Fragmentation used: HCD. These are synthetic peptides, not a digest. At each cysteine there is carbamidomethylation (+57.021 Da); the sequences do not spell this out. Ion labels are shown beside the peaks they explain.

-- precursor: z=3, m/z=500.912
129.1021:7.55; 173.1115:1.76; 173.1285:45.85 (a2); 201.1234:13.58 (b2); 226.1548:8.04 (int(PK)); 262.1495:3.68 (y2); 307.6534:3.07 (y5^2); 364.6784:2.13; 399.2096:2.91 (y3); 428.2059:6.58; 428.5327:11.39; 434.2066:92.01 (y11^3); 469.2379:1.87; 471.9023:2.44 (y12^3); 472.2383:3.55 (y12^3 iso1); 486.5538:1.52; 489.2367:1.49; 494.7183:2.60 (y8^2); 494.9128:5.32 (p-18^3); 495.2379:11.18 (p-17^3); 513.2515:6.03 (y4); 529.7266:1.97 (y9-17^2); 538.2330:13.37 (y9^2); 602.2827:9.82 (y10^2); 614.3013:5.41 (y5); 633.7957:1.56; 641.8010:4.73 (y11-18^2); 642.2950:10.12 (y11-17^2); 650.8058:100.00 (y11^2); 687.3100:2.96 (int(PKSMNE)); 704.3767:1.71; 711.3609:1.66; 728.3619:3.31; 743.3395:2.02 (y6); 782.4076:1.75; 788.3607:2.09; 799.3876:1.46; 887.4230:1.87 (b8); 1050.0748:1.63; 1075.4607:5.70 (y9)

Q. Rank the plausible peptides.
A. SLPKSMNETNHSR
Estimated probability: 0.99